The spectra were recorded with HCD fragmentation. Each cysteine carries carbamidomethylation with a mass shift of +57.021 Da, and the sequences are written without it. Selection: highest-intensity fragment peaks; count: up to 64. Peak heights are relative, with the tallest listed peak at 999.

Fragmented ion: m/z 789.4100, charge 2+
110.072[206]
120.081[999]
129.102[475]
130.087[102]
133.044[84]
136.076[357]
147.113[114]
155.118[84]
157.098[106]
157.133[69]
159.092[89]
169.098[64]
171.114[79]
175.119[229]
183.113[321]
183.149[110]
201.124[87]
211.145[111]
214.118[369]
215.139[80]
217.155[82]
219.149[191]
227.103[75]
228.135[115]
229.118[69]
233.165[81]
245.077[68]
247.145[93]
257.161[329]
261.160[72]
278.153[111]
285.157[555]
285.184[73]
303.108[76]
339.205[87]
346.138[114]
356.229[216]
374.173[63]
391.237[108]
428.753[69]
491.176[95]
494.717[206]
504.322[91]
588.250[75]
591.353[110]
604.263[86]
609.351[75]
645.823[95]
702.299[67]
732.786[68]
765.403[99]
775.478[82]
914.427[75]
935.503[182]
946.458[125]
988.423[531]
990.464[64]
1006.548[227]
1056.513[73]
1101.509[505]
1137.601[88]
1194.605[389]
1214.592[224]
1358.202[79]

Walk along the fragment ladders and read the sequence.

The precursor ion at m/z 789.4100 carries charge 2+, so its neutral mass is 1576.805 Da.

y series from the C-terminal end, starting value H2O + H+ (19.018):
y1 147.113: +128.095 = K
y2 278.153: +131.040 = M
y3 391.237: +113.084 = L/I
y4 504.322: +113.085 = L/I
y5 591.353: +87.031 = S
y7 775.478: +184.125 = a gap, perhaps A + L/I
y8 935.503: +160.025 = C(+57.02)
y9 1006.548: +71.045 = A
y10 1137.601: +131.053 = M
y11 1194.605: +57.004 = G
MH+ - last y ion: 383.21 = a gap, not read here

b ladder (N-terminus first), start = proton (1.007):
b ion 157.098: +156.091 = a gap, perhaps R, or G + V
b ion 214.118: +57.020 = G
b ion 285.157: +71.039 = A

Joining the ladders at b 285.157 and y 1194.605: 99.06 = V

Putting the steps together: {156.091}GAVGMAC{184.125}SLLMK. This is not a full sequence. Each L may be isoleucine.

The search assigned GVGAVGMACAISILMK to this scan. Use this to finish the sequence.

156.091: GV, 156.090 by calculation
184.125: AI, 184.121 by calculation
Whole peptide: calculated 1576.814 Da, measured 1576.805.

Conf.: 0.90
Marked peaks:
| m/z | ion |
|---|---|
| 129.102 | a2 |
| 130.087 | y1-NH3 |
| 133.044 | immonium C(cam) |
| 147.113 | y1 |
| 157.098 | b2 |
| 214.118 | b3 |
| 228.135 | internal VGA |
| 257.161 | a4 |
| 278.153 | y2 |
| 285.157 | b4 |
| 391.237 | y3 |
| 504.322 | y4 |
| 591.353 | y5 |
| 775.478 | y7 |
| 935.503 | y8 |
| 1006.548 | y9 |
| 1056.513 | b12-H2O |
| 1137.601 | y10 |
| 1194.605 | y11 |